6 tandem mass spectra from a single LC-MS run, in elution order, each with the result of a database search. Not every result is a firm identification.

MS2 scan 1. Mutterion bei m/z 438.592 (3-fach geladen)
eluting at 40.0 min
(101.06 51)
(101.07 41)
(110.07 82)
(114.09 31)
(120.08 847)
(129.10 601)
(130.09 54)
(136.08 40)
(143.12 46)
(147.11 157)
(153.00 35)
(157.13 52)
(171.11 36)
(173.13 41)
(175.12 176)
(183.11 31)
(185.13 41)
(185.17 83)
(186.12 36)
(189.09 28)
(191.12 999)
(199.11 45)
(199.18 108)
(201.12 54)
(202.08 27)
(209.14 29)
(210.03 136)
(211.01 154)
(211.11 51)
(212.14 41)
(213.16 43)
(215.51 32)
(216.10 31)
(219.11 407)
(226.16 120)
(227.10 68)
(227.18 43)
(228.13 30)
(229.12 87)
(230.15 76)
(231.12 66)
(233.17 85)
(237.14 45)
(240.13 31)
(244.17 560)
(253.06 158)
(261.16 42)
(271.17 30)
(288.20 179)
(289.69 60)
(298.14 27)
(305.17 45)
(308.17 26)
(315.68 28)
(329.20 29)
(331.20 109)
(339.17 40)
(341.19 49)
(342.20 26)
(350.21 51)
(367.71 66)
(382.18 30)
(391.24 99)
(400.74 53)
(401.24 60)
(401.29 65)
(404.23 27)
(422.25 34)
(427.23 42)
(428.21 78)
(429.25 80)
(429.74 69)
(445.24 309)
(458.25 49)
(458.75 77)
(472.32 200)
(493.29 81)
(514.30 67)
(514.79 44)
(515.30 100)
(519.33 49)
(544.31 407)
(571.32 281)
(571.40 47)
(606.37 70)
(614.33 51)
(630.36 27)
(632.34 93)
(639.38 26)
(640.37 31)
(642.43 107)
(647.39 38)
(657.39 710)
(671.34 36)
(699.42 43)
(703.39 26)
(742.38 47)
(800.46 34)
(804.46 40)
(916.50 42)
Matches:
1) KTSQPEAVALLR selected as M+1: probable, 90%
Bond coverage: 8 of 11 | Protein: RxLR effector candidate protein (Esi_0007_0147, D8LRS8) | Measured neutral mass: 1312.754 Da (M+1 peak) | Stretches of unproven order: K1-T2, S3-Q4, P5-E6
Fragment annotation: 445.24 [b4]; 472.32 [y4]; 288.20 [y2]; 175.12 [y1]; 642.43 [y6]; 428.21 [b4-NH3]; 230.15 [b2]; 401.29 [y3]; 742.38 [b7]; 571.40 [y5]; 427.23 [b4-H2O]; 101.07 [Q immonium]; 212.14 [b2-H2O]; 671.34 [b6]; 271.17 [y2-NH3]

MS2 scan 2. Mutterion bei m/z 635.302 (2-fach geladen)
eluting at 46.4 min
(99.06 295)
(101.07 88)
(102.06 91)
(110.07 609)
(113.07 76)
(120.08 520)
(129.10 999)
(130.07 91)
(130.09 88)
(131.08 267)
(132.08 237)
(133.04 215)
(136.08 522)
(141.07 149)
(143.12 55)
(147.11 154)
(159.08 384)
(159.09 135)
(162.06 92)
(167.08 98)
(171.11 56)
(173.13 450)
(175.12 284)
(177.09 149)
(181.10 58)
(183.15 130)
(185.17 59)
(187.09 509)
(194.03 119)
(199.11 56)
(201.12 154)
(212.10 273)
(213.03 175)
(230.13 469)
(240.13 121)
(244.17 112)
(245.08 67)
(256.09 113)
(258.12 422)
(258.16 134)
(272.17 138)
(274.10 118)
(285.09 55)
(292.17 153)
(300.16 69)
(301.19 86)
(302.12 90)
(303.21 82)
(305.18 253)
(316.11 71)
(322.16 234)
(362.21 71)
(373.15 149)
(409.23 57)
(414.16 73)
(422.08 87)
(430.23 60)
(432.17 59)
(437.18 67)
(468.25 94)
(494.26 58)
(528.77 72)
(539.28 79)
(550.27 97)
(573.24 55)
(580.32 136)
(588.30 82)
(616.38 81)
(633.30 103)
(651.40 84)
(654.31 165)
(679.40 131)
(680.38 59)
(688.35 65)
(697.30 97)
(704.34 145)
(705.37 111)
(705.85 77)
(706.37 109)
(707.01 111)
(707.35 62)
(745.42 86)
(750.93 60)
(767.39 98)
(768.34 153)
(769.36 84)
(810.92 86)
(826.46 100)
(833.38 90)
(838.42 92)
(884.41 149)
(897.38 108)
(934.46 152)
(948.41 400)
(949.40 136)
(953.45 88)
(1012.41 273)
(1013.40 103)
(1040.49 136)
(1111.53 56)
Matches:
1) ASASDALDAYKSA: secure, 99%
Bond coverage: 10 of 12 | Protein: 14-3-3-like protein (1433:1, D7FN58) | Measured neutral mass: 1268.589 Da | Stretches of unproven order: A1-S2, S12-A13
Fragment annotation: 136.08 [Y immonium]; 159.08 [b2]; 212.10 [b3-H2O]; 131.08 [a2]; 305.18 [y3]; 654.31 [y6]; 177.09 [y2]; 141.07 [b2-H2O]; 1040.49 [y10]; 767.39 [y7]; 468.25 [y4]; 838.42 [y8]; 953.45 [y9]; 539.28 [y5]; 414.16 [b5-H2O]; 432.17 [b5]; 1111.53 [y11]

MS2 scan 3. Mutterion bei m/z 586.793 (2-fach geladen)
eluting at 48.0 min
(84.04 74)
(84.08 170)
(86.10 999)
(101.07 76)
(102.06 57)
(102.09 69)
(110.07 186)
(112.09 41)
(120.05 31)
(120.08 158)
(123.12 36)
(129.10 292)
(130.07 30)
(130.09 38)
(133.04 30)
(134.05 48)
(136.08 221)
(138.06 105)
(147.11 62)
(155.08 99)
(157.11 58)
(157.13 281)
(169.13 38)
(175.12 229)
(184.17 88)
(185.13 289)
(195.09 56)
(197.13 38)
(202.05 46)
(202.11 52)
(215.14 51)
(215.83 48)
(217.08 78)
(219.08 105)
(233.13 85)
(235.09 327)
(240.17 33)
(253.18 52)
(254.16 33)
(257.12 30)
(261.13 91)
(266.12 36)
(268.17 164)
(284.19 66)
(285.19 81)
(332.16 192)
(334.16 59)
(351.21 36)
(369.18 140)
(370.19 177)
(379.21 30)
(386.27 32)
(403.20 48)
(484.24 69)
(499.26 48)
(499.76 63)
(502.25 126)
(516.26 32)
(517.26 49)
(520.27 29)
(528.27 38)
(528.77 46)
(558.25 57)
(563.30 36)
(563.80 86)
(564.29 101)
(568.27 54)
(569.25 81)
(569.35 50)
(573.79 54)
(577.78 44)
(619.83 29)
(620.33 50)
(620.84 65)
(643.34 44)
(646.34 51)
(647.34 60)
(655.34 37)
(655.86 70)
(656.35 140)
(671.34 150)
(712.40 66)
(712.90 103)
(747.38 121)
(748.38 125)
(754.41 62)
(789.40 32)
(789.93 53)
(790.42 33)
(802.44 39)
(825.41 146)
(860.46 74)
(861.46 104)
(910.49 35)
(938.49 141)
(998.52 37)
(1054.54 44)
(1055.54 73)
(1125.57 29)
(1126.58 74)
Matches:
1) KGEQDIPGLTD: secure, 99%
Bond coverage: 5 of 10 | Protein: 40S ribosomal protein S6 (Esi_0861_0003, D7G827) | Measured neutral mass: 1171.571 Da | Stretches of unproven order: K1-D5, P7-G8
Fragment annotation: 86.10 [L/I immonium]; 235.09 [y2]; 84.08 [K-NH3 immonium]; 268.17 [int. IPG]; 671.34 [b6]; 825.41 [b8]; 938.49 [b9]; 502.25 [y5]; 217.08 [y2-H2O]; 101.07 [Q immonium]; 84.04 [E-H2O immonium]; 484.24 [y5-H2O]; 102.06 [E immonium]; 558.25 [b5]; 134.05 [y1]; 577.78 [p-H2O²⁺]; 643.34 [a6]; 520.27 [b10²⁺]

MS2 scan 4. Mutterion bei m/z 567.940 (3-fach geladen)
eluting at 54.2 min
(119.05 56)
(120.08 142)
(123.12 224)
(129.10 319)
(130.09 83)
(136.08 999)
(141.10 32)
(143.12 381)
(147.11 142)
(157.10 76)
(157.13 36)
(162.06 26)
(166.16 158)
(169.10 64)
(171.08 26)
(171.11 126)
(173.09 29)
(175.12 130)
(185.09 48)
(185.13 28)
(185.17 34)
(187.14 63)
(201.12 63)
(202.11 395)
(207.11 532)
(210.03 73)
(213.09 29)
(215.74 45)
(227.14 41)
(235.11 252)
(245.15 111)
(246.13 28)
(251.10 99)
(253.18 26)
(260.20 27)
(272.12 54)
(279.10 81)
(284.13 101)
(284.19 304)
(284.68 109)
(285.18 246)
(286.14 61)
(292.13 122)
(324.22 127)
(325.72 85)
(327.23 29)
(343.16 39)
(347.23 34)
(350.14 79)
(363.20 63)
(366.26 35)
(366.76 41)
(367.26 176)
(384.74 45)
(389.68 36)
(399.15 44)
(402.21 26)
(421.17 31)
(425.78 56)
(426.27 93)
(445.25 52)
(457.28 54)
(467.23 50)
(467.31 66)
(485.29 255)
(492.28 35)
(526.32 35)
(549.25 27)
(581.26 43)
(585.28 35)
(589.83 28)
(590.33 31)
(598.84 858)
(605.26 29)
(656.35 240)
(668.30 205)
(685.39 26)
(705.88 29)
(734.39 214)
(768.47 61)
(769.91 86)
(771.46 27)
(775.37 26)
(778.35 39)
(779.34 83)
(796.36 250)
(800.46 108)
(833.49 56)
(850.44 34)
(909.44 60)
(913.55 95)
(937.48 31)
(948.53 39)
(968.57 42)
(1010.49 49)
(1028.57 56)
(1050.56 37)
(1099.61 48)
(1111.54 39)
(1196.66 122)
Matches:
1) GIDYAATTIQSNYER: secure, 99%
Bond coverage: 10 of 14 | Protein: Manganese stabilising protein (PsbO, D8LG03) | Measured neutral mass: 1700.798 Da | Stretches of unproven order: G1-I2, Y4-A6, Y13-E14
Fragment annotation: 136.08 [Y immonium]; 143.12 [a2]; 796.36 [y6]; 668.30 [y5]; 175.12 [y1]; 171.11 [b2]; 779.34 [y6-NH3]; 350.14 [int. DYA]; 286.14 [b3]; 909.44 [y7]; 467.23 [y3]; 1010.49 [y8]; 581.26 [y4]; 1111.54 [y9]; 778.35 [y6-H2O]; 389.68 [y6-H2O²⁺]; 421.17 [int. DYAA]; 775.37 [b8-H2O]

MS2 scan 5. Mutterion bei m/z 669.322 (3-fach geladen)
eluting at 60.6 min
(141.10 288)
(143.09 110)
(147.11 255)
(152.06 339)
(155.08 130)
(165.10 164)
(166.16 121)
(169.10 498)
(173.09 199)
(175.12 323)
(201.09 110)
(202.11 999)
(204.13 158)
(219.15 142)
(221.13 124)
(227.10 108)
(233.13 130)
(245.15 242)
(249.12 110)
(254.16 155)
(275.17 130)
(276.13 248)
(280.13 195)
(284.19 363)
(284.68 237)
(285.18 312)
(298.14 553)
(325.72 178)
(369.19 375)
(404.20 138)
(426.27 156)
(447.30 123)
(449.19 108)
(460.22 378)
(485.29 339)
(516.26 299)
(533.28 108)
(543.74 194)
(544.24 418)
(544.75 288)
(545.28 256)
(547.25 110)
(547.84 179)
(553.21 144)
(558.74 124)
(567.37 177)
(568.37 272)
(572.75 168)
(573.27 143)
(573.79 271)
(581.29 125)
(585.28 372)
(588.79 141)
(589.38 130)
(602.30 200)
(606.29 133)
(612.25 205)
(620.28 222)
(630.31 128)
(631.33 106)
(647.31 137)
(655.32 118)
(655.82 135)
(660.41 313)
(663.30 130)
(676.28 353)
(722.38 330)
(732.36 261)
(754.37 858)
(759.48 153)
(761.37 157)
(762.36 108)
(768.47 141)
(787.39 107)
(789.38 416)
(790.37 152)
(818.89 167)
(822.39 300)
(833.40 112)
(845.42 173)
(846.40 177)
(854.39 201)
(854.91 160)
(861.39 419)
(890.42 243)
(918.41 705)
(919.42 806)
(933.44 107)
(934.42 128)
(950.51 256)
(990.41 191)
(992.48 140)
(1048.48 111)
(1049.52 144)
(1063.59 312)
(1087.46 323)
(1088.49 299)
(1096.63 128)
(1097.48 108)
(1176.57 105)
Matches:
1) EAPAEPSFPWRSDM(+15.99)LAGK selected as M+1: favoured, 80%
Measured neutral mass: 2004.944 Da (M+1 peak)
Fragment annotation: 754.37 [y13²⁺]; 298.14 [b3]; 722.38 [y13-CH4SO²⁺]; 147.11 [y1]; 602.30 [y16³⁺]; 173.09 [a2]; 280.13 [b3-H2O]; 818.89 [y14²⁺]; 204.13 [y2]; 275.17 [y3]; 201.09 [b2]; 1176.57 [y10]

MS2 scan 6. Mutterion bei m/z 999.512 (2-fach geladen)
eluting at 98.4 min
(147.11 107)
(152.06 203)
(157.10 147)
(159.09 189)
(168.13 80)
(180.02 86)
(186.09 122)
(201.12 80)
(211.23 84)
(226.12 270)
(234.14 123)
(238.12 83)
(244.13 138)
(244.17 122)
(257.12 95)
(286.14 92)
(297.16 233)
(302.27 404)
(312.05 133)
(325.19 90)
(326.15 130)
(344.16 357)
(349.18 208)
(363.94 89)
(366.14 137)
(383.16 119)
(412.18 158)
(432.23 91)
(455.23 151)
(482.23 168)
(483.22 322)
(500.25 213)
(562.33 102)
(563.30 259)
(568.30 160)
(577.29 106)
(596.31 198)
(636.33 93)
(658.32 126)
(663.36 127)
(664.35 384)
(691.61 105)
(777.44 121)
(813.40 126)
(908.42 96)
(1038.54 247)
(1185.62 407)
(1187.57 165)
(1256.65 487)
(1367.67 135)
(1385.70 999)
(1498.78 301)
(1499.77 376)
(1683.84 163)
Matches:
1) GVSANAIEAFNFLTTLN(+0.98)SK: secure, 99%
Bond coverage: 14 of 18 | Protein: Uncharacterized protein (Esi_0474_0004, D7G2F4) | Measured neutral mass: 1997.009 Da | Stretches of unproven order: G1-V2, N5-A6, N11-F12, T15-L16
Fragment annotation: 1385.70 [y12]; 1256.65 [y11]; 1185.62 [y10]; 664.35 [y6]; 1499.77 [y13+i]; 344.16 [int. SANA]; 483.22 [b6-NH3]; 1498.78 [y13]; 226.12 [b3-H2O]; 563.30 [y5]; 1038.54 [y9]; 297.16 [b4-H2O]; 500.25 [b6]; 349.18 [y3]; 596.31 [b7-NH3]; 482.23 [b6-H2O]; 1683.84 [y15]; 412.18 [b5-NH3]; 157.10 [b2]; 244.13 [b3]; 1367.67 [y12-H2O]; 234.14 [y2]; 186.09 [int. AN]; 777.44 [y7]; 147.11 [y1]; 257.12 [int. ANA]

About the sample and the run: The sample derives from Ectocarpus siliculosus. Sample details: strain: Ec32; material: histones from isolated nuclei; extract: acid-extracted histones, SDS-PAGE gel band, protease digest. Digestion: trypsin. Tandem mass spectra were obtained on Q Exactive HF-X by means of HCD fragmentation.